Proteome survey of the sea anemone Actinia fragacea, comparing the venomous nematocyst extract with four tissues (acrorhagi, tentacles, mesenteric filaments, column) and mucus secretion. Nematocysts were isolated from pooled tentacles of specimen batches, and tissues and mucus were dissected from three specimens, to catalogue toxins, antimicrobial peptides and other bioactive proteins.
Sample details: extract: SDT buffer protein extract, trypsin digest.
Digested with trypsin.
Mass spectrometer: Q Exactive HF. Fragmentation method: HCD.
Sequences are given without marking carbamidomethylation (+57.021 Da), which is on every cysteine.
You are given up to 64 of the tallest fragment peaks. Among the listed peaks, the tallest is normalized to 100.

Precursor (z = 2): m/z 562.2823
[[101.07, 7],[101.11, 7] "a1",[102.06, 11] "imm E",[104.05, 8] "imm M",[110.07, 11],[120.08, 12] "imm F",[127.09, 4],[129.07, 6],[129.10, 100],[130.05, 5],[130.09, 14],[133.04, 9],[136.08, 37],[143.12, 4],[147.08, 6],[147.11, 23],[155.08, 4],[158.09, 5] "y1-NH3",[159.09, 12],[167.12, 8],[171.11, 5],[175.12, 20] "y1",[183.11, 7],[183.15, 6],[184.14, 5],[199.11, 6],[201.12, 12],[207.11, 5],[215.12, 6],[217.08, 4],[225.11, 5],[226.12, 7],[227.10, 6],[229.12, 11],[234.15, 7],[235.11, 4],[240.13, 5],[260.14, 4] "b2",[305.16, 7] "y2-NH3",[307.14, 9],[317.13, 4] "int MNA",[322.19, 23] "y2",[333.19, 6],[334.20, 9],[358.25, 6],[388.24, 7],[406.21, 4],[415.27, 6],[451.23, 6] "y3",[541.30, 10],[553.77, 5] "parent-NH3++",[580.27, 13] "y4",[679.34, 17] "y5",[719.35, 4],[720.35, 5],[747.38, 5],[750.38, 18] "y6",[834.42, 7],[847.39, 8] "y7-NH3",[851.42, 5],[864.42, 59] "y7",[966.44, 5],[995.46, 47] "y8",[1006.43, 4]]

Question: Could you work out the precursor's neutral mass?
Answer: Computed: 1122.550 Da. Method: (m/z − 1.00728) × 2.

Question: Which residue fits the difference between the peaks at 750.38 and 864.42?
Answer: Between the peaks lies a gap of 114.04, matching asparagine (N), for which the residue mass is 114.04.

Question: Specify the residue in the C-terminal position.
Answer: It is arginine (R).

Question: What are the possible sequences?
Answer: KMNAVEEFR [99%]

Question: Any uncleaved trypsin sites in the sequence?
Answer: No cut occurred after K1, so the count is 1.

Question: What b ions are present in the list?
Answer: b2.